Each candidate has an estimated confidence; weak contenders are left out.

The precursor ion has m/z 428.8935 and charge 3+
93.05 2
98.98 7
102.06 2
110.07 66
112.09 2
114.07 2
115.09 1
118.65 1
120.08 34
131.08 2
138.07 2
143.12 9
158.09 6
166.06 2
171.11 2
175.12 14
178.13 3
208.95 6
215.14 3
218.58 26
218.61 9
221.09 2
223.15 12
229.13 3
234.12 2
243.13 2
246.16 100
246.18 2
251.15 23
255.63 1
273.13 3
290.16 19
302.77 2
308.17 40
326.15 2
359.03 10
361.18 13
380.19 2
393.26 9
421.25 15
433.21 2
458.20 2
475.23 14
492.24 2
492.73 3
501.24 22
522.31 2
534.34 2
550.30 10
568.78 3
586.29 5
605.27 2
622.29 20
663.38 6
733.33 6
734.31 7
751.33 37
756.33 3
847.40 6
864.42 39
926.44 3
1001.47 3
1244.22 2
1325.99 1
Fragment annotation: 102.06 (imm(E)) | 110.07 (imm(H)) | 112.09 (imm(R-17)) | 120.08 (imm(F)) | 143.12 (a2) | 158.09 (y1-17) | 171.11 (b2) | 175.12 (y1) | 215.14 (LE-28 internal) | 223.15 (LH-28 internal) | 229.13 (y2-17) | 243.13 (LE internal) | 246.16 (y2) | 251.15 (LH internal) | 308.17 (GLH internal) | 361.18 (y3) | 380.19 (HLE internal) | 393.26 (a4) | 421.25 (b4) | 458.20 (y4-17) | 475.23 (y4) | 492.24 (y8-18(2+)) | 492.73 (y8-17(2+)) | 501.24 (y8(2+)) | 534.34 (b5) | 586.29 (y10(2+)) | 605.27 (y5-17) | 622.29 (y5) | 663.38 (b6) | 733.33 (y6-18) | 734.31 (y6-17) | 751.33 (y6) | 847.40 (y7-17) | 864.42 (y7) | 1001.47 (y8)
Ranked matches:
  LGLHLEFNDAR [almost certain, 99%]
Elemental formula: C57H89N17O17 | Intensity explained: 81% | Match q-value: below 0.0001 | Stretches of unproven order: none

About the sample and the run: The sample was obtained from Drosophila melanogaster. The study examines how the CELF family RNA-binding protein Bruno 1 (Bru1) controls myofibril assembly, growth and maturation and a developmental splicing transition in Drosophila indirect flight muscle. Whole-proteome label-free mass spectrometry compared control (w1118) and bru1 mutant (bru1M2) flight muscle at 72 h after puparium formation and in 1-day adults, with 4 biological replicates per genotype, alongside mRNA-Seq. Sample conditions: material: flight muscle. The proteins had been digested by trypsin. For these measurements the instrument was Q Exactive HF and fragmentation was done by HCD.